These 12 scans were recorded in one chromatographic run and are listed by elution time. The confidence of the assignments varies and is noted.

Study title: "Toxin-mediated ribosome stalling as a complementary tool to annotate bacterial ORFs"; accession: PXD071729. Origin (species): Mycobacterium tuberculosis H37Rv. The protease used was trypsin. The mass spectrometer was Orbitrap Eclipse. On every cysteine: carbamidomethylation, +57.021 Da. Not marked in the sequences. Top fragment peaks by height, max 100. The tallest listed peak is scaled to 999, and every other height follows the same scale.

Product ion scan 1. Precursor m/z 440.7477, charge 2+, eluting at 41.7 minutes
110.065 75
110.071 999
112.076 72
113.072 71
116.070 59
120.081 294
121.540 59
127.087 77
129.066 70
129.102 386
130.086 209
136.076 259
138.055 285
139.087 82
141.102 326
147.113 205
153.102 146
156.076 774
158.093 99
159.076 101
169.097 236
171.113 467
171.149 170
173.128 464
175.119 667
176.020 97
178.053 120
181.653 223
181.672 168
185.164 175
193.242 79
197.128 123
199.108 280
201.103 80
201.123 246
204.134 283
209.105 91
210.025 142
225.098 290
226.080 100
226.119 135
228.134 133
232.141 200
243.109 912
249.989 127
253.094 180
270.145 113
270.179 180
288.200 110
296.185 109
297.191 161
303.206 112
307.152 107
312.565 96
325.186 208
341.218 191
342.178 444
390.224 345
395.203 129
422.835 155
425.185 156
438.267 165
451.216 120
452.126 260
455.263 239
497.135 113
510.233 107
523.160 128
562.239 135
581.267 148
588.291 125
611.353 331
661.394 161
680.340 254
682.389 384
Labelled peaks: 156.076 = y1, 243.109 = y2, 342.178 = y3, 455.263 = y4, 228.134 = y4 2+, 611.353 = y6, 682.389 = y7, 390.224 = y8 2+, 199.108 = b2, 270.145 = b3, 225.098 = y2-H2O, 171.113 = a2, 226.119 = internal PAG, 270.179 = internal GVI, 325.186 = internal PAGV, 341.218 = internal AGVI, 110.071 = immonium H
Leading candidate: TPAGVIVSH [confident]
Formula: C39H65N11O12
Intensity explained: 40%
Cleavages seen: 7 of 8
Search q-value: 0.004
From protein: Long-chain-fatty-acid--AMP ligase FadD26 (fadD26, P9WQ43)
Protein positions: 179-187

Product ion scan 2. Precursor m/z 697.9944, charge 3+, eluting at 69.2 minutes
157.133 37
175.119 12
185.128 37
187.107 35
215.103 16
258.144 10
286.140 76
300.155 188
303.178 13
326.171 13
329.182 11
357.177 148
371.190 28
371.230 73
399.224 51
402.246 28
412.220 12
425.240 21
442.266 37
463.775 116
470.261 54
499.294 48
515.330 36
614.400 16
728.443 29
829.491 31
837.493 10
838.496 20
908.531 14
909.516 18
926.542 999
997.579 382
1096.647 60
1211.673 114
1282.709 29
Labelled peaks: none made
Leading candidate: no confident match

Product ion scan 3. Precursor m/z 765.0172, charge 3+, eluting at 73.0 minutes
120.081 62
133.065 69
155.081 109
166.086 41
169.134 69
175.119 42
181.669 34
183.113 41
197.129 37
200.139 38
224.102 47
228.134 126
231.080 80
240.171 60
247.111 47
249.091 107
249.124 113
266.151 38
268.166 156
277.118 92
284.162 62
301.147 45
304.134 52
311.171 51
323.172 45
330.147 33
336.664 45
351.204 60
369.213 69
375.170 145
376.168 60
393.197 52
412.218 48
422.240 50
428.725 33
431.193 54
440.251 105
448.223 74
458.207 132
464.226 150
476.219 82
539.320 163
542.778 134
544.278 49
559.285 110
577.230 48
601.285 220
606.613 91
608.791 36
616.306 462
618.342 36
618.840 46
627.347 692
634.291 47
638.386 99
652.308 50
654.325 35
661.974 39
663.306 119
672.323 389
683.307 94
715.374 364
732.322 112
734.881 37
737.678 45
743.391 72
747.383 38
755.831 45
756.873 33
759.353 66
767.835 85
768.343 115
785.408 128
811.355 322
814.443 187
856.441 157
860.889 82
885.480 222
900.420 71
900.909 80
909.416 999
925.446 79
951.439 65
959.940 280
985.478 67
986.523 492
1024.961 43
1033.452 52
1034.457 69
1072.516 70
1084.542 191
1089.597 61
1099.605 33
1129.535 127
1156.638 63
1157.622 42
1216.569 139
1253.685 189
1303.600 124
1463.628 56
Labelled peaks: 175.119 = y1, 464.226 = y3, 601.285 = y4, 301.147 = y4 2+, 672.323 = y5, 336.664 = y5 2+, 785.408 = y6, 856.441 = y7, 428.725 = y7 2+, 985.478 = y8, 1072.516 = y9, 1129.535 = y10, 1216.569 = y11, 608.791 = y11 2+, 1303.600 = y12, 652.308 = y12 2+, 1463.628 = y13, 732.322 = y13 2+, 767.835 = y14 2+, 811.355 = y15 2+, 860.889 = y16 2+, 909.416 = y17 2+, 959.940 = y18 2+, 1033.452 = y19 2+, 228.134 = b3, 375.170 = b4, 476.219 = b5, 224.102 = y3-NH3 2+, 900.909 = y17-NH3 2+, 311.171 = b4-CH4SO, 412.218 = b5-CH4SO, 458.207 = b5-H2O, 654.325 = b7-H2O, 200.139 = a3, 448.223 = a5, 169.134 = internal PV-CO, 197.129 = internal PV, 231.080 = internal M(ox)T-H2O, 247.111 = internal VM(ox), 249.091 = internal M(ox)T, 266.151 = internal PVS-H2O, 284.162 = internal PVS, 304.134 = internal GVM(ox), 768.343 = y14 2+ iso1
Leading candidate: AGVM(ox)TPVSACSSGSEAIAHAW(diox)R [probable]
Formula: C94H149N29O34S2
Intensity explained: 47%
Cleavages seen: 18 of 21
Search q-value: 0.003
From protein: 3-oxoacyl-[acyl-carrier-protein] synthase 1 (kasA, P9WQD9)
Protein positions: 162-183

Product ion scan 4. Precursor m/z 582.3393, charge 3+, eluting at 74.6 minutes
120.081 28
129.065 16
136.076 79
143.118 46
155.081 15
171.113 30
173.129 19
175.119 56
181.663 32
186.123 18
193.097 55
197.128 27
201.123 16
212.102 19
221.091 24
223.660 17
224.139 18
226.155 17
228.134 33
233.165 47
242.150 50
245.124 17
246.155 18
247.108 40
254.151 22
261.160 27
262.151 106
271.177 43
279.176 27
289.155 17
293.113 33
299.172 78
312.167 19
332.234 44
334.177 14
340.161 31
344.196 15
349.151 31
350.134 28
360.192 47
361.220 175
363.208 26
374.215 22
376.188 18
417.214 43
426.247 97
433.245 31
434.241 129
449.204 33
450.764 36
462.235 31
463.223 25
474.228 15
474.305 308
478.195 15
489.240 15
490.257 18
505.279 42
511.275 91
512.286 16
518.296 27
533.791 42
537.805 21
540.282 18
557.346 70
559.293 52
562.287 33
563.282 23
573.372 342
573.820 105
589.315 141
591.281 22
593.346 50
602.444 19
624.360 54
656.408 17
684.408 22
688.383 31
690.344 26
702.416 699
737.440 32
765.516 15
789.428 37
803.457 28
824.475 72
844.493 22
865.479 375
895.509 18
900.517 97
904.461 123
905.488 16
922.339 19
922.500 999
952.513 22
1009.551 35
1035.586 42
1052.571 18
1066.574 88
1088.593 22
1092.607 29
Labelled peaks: none made
Leading candidate: no peptide assigned

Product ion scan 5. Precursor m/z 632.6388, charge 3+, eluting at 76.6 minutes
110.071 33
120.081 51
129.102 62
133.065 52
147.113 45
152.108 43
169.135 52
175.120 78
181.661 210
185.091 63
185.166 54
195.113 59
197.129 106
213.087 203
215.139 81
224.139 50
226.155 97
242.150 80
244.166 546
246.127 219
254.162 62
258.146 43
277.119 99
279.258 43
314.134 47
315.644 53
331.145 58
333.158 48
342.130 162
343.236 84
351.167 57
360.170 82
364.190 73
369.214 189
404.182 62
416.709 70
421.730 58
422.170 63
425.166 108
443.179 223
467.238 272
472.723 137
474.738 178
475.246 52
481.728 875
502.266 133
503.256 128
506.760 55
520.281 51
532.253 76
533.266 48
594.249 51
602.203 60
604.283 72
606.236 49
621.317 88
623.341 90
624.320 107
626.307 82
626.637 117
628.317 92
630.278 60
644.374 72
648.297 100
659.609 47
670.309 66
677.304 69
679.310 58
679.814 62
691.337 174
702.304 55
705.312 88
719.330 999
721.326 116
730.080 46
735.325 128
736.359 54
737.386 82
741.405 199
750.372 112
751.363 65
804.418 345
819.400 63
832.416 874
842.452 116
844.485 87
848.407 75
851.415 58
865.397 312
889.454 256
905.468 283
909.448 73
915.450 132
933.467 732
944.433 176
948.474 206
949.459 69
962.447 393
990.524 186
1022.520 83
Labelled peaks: none made
Leading candidate: no reliable match

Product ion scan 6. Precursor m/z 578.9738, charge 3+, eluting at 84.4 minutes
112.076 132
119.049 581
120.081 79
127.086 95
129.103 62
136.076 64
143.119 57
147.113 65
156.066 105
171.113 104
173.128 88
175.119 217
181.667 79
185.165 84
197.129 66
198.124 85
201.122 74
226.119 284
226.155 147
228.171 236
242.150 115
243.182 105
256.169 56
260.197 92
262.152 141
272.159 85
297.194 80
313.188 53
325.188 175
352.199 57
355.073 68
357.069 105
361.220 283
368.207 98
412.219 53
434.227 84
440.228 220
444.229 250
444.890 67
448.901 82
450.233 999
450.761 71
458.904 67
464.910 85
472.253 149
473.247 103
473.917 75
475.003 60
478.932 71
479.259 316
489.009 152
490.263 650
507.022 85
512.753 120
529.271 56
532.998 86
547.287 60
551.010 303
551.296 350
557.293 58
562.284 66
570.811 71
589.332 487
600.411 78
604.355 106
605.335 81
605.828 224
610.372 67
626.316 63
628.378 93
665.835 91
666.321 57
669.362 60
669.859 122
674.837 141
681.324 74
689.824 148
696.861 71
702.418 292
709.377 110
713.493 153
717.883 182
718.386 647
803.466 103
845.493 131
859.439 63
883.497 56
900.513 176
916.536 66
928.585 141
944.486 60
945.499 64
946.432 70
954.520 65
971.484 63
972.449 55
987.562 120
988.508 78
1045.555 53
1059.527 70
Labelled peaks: none made
Leading candidate: unassigned

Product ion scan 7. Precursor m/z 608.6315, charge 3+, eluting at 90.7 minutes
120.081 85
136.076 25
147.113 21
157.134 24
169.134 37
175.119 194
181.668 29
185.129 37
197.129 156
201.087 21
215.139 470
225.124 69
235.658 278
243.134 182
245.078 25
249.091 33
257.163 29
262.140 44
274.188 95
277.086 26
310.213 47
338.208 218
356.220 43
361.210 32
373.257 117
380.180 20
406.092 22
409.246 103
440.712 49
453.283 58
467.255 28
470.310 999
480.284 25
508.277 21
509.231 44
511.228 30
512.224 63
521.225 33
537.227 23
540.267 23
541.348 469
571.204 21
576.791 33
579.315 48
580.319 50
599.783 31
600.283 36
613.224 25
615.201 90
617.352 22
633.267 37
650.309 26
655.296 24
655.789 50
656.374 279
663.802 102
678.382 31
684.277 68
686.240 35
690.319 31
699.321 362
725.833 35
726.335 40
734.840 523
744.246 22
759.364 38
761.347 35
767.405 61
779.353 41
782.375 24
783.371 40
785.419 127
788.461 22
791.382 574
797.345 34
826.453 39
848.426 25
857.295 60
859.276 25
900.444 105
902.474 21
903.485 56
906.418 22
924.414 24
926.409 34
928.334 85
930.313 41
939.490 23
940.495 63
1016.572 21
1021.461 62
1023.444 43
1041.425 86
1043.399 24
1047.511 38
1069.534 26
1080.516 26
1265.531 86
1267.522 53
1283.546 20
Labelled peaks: 175.119 = y1, 274.188 = y2, 373.257 = y3, 470.310 = y4, 235.658 = y4 2+, 541.348 = y5, 656.374 = y6, 785.419 = y7, 900.444 = y8, 1047.511 = y9, 663.802 = y11 2+, 699.321 = y12 2+, 734.840 = y13 2+, 791.382 = y14 2+, 243.134 = b2, 356.220 = b3, 1283.546 = b11, 257.163 = y2-NH3, 453.283 = y4-NH3, 767.405 = y7-H2O, 655.296 = y11-NH3 2+, 690.319 = y12-H2O 2+, 725.833 = y13-H2O 2+, 782.375 = y14-H2O 2+, 225.124 = b2-H2O, 338.208 = b3-H2O, 409.246 = b4-H2O, 480.284 = b5-H2O, 759.364 = b7-H2O, 1021.461 = b9-H2O, 1265.531 = b11-H2O, 215.139 = a2, 157.134 = internal LA-CO, 169.134 = internal PV-CO, 185.129 = internal LA, 197.129 = internal PV, 245.078 = internal DE, 120.081 = immonium F, 726.335 = y13-H2O 2+ iso1
Leading candidate: ELLAAQEFDEDAPVVR plus a sodium ion in place of a proton (+21.982 Da), site not determined [probable]
From protein: Elongation factor Tu (tuf, P9WNN1)
Protein positions: 158-173

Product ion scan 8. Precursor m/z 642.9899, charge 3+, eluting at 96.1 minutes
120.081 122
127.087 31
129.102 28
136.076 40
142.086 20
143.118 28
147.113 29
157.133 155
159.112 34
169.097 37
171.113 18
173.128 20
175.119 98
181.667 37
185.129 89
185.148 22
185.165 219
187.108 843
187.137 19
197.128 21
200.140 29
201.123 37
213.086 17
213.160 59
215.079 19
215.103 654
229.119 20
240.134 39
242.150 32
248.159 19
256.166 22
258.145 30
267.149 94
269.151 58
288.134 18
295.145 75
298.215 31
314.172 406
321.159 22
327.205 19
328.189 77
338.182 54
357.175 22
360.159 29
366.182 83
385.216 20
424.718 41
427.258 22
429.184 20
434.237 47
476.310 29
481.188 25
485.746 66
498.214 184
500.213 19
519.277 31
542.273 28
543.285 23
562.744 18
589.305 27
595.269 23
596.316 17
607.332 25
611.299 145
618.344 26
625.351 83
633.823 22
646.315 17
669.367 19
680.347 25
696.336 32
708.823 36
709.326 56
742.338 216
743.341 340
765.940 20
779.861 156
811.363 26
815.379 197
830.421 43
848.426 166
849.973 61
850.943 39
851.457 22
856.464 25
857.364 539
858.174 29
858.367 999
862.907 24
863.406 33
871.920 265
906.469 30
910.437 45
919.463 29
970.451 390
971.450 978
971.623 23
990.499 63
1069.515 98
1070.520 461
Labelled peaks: none made
Leading candidate: unknown

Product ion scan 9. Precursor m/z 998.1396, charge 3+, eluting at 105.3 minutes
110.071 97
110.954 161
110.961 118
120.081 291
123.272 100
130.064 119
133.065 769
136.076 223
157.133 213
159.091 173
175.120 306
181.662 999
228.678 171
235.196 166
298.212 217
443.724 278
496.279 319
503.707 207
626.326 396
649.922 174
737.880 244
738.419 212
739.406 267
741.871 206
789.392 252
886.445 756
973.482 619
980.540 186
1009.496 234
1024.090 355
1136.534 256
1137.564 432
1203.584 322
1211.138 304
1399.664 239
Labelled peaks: 175.120 = y1, 789.392 = y8, 886.445 = y9, 443.724 = y9 2+, 973.482 = y10, 1136.534 = y11, 298.212 = b3, 1203.584 = b12, 157.133 = a2, 120.081 = immonium F, 136.076 = immonium Y
Leading candidate: AILASDSEPAFTYINDFYSPGGESNVAR at M+1 [probable]
Formula: C133H195N33O46
Intensity explained: 36%
Cleavages seen: 7 of 27
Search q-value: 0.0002
From protein: Uncharacterized protein Rv3403c (Rv3403c, P9WKZ5)
Protein positions: 210-237

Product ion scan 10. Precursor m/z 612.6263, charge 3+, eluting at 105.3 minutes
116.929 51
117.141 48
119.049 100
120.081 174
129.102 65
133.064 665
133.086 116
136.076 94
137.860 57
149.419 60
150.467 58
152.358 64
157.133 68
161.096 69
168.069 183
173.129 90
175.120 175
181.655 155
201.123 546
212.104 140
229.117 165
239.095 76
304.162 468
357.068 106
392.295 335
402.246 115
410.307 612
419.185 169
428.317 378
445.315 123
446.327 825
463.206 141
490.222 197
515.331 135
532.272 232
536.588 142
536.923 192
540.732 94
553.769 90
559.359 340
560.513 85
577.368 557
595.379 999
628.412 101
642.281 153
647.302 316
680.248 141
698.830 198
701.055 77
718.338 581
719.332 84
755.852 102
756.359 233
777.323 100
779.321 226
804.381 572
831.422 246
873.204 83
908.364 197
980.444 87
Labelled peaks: 175.120 = y1, 304.162 = y2, 419.185 = y3, 532.272 = y4, 647.302 = y5, 718.338 = y6, 831.422 = y7, 642.281 = y11 2+, 698.830 = y12 2+, 755.852 = y13 2+, 804.381 = y14 2+, 536.588 = y14 3+, 229.117 = b2, 201.123 = a2, 536.923 = y14 3+ iso1
Leading candidate: DIPNISDEVLADLDER plus a sodium ion in place of a proton (+21.982 Da), site not determined [probable]
From protein: DNA-directed RNA polymerase subunit beta (rpoB, P9WGY9)
Protein positions: 772-787

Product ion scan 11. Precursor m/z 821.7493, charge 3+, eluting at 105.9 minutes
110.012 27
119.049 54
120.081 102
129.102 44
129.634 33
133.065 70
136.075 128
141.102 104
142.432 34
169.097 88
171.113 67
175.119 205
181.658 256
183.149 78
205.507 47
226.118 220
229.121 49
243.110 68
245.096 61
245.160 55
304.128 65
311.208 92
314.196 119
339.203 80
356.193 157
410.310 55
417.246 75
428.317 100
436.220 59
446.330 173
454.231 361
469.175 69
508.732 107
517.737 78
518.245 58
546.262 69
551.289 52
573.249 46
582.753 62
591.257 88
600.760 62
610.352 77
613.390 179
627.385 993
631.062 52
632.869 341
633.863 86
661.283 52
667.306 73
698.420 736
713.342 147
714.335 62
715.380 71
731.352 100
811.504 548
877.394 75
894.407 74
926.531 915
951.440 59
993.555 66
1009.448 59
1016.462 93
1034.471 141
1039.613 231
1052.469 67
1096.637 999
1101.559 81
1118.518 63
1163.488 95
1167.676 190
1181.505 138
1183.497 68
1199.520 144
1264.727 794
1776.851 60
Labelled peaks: 175.119 = y1, 417.246 = y3, 627.385 = y5, 314.196 = y5 2+, 698.420 = y6, 811.504 = y7, 926.531 = y8, 1039.613 = y9, 1096.637 = y10, 1167.676 = y11, 1264.727 = y12, 632.869 = y12 2+, 171.113 = b2, 356.193 = b4, 546.262 = b5, 731.352 = b8, 894.407 = b9, 951.440 = b10, 1052.469 = b11, 1199.520 = b12, 610.352 = y5-NH3, 713.342 = b8-H2O, 877.394 = b9-NH3, 1034.471 = b11-H2O, 1181.505 = b12-H2O, 141.102 = internal PA-CO, 169.097 = internal PA, 226.118 = internal PAG, 243.110 = internal GGQ, 245.096 = internal M(ox)P, 339.203 = internal PAGL, 454.231 = internal PAGLD, 469.175 = internal YGTM(ox), 136.075 = immonium Y
Leading candidate: LGGQW(kyn)GGAYGTM(ox)PAGLDLAPILER [probable]
Formula: C109H171N29O34S
Intensity explained: 74%
Cleavages seen: 17 of 23
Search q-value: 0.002
From protein: Probable acyl-CoA dehydrogenase FadE8 (fadE8, I6X9J0)
Protein positions: 514-537

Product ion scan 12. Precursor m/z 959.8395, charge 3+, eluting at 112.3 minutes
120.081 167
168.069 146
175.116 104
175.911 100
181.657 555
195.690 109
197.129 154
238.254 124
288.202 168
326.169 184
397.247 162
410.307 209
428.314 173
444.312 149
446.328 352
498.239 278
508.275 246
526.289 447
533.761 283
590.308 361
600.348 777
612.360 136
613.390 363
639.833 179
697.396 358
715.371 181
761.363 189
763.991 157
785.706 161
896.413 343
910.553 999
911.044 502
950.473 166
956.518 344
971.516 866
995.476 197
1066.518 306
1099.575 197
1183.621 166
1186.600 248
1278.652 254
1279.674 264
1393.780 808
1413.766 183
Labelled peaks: 175.116 = y1, 288.202 = y2, 971.516 = y8, 1099.575 = y9, 1186.600 = y10, 896.413 = b9, 995.476 = b10, 498.239 = b10 2+, 1066.518 = b11, 533.761 = b11 2+, 590.308 = b12 2+, 1278.652 = b13, 639.833 = b13 2+, 1183.621 = y22-NH3 2+
Leading candidate: THAAIDSAEVAIVLIDASQPLTEQDLR at M+1 [probable]
Formula: C124H206N34O44
Intensity explained: 31%
Cleavages seen: 10 of 26
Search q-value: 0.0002
From protein: GTPase Der (der, P9WNL3)
Protein positions: 275-301